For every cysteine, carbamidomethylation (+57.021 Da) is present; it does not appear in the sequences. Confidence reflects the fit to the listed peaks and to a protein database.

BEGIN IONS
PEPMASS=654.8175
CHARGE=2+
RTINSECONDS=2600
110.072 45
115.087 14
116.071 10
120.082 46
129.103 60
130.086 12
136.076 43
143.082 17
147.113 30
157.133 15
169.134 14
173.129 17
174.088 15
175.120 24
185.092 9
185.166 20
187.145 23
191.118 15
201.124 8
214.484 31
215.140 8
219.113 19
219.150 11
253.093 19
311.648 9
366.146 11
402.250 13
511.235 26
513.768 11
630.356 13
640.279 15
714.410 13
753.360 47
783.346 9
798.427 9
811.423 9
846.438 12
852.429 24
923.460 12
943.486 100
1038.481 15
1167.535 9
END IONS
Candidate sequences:
1. AFM(+15.99)PTDLDQVR - 0.99
Modified residues: oxidation on M3
Calculated mass: 1307.6180 Da
Precursor error: +1.9 ppm
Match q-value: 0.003
Species: Danio rerio
Precursor neutral mass: 1307.620 Da
Cleavage: one end was not made by the enzyme
Order not fixed by the main ion series: A1-F2, T5-D6, L7-D8, Q9-V10
Peak annotations:
| m/z | ion |
|---|---|
| 175.120 | y1 +R |
| 402.250 | y3 +QV |
| 630.356 | y5 +LD |
| 846.438 | y7 +TD |
| 943.486 | y8 +P |
| 219.113 | b2 +AF |
| 366.146 | b3 +M(+15.99) |
| 191.118 | a2 |
| 120.082 | Imm-F |

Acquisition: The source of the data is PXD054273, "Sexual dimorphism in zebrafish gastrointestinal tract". The origin of the sample is Danio rerio. The sample: material: gastrointestinal tract. The peptides result from digestion with trypsin. Which instrument and fragmentation? Q Exactive HF and HCD.